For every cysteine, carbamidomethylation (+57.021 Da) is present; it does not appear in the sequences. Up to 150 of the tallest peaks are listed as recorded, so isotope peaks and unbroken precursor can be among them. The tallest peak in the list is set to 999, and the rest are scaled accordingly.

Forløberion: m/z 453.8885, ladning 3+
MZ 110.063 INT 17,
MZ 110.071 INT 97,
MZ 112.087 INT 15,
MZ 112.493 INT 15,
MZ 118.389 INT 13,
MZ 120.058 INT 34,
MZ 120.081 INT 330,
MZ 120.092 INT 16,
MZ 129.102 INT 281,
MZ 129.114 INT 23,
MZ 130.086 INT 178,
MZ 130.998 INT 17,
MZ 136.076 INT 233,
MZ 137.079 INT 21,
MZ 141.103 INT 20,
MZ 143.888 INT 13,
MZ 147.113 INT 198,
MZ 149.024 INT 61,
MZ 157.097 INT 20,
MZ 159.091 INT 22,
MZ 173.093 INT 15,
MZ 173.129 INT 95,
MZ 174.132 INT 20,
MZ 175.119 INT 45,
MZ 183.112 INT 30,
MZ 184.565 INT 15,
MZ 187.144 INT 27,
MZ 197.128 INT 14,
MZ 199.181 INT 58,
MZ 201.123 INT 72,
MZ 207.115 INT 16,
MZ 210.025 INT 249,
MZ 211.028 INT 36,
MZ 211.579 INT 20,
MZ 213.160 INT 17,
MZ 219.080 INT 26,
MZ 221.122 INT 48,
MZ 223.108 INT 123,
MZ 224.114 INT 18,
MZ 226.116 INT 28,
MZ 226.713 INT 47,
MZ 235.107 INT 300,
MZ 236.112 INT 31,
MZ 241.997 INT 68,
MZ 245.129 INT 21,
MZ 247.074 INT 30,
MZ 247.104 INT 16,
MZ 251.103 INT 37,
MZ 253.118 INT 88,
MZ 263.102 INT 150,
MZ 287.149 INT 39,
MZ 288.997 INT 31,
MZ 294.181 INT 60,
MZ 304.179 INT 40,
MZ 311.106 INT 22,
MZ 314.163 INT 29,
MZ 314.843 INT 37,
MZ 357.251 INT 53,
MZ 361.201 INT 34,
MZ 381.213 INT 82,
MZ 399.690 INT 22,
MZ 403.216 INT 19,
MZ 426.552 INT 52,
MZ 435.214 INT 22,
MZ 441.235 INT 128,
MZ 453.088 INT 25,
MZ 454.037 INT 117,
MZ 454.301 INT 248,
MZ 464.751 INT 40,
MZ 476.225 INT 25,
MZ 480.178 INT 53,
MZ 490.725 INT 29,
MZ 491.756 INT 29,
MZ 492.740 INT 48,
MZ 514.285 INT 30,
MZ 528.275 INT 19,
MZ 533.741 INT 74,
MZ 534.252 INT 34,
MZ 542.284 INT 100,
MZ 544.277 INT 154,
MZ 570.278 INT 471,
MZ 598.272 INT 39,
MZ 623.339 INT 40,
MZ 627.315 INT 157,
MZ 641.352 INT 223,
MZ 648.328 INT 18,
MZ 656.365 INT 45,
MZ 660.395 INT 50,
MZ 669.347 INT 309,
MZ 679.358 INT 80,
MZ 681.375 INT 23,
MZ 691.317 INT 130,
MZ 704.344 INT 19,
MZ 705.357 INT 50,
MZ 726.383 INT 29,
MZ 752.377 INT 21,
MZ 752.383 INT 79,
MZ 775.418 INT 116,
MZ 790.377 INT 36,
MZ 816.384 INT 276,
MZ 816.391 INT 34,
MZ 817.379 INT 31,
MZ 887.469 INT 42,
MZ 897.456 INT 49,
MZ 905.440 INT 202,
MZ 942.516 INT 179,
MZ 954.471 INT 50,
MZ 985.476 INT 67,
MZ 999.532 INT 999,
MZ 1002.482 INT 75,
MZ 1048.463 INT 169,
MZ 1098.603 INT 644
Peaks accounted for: [(570.278, "b4"), (120.081, "imm F"), (669.347, "b5"), (129.102, "y1-H2O"), (816.384, "b6"), (136.076, "imm Y"), (641.352, "a5"), (147.113, "y1"), (130.086, "y1-NH3"), (1048.463, "b8-H2O"), (627.315, "y5-CH4SO"), (544.277, "y4"), (691.317, "y5"), (441.235, "b3"), (542.284, "a4"), (110.071, "imm H"), (381.213, "y3"), (752.383, "b6-CH4SO"), (1002.482, "b8-CH4SO"), (533.741, "b8²⁺"), (294.181, "y2"), (221.122, "b3²⁺"), (304.179, "b2"), (287.149, "b2-NH3"), (598.272, "b9-H2O²⁺"), (790.377, "y6"), (726.383, "y6-CH4SO"), (129.114, "imm R"), (399.690, "b6-H2O²⁺"), (137.079, "imm Y+i"), (112.087, "imm R-NH3")]
Interpretation: FRHEVM(ox)YSFK
Confidence in the match: high
PTMs: oxidation on M6
Chemical formula: C63H90N16O16S
Precursor mass error: -0.3 ppm
Bonds covered: 8 of 9
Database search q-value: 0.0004
Residues whose order the peaks leave open: F1-R2

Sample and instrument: Organism: Homo sapiens. Sample details: material: cell lysate immunoprecipitate; genotype: USP20-Flag overexpression; treatment: anti-Flag (USP20-Flag) pull-down. Digestion was done with trypsin. Data were collected on Orbitrap Exploris 480. Multiply charged fragments may be listed at their singly charged m/z, since the data were charge-deconvoluted.